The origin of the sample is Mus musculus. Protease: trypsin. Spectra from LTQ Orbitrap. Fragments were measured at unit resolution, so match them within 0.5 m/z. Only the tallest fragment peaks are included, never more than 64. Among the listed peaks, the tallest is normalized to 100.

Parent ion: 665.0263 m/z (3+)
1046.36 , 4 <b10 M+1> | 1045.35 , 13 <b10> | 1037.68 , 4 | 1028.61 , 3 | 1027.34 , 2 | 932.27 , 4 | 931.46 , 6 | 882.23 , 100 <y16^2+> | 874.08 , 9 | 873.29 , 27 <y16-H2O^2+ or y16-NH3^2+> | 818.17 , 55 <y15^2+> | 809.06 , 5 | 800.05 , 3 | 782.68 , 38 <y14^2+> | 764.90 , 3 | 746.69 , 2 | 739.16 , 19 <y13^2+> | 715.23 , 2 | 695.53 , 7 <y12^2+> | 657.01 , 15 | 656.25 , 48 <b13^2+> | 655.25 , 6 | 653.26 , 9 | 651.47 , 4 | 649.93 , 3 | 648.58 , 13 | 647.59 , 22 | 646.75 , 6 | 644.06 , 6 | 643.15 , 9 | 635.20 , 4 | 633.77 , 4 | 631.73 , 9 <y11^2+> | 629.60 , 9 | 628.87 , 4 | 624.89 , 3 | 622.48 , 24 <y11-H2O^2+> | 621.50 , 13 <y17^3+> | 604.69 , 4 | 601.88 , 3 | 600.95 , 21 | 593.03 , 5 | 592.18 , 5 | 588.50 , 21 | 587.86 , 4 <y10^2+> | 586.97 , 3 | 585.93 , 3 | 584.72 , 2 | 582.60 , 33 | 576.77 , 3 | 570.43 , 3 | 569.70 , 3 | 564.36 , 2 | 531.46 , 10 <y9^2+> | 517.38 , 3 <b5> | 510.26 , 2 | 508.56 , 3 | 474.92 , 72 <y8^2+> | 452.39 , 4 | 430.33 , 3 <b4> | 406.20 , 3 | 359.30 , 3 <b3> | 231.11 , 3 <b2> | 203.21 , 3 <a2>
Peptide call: MVQASSQSLLPPAQDR(+6)PR(+6) (99%)
Formula: C71[13C]12H141N27O27S; Share of listed intensity explained: 62%; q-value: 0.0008; Species: Mus musculus; Precursor neutral mass: 1992.057 Da; Order not fixed by the main ion series: P11-A13, Q14-R18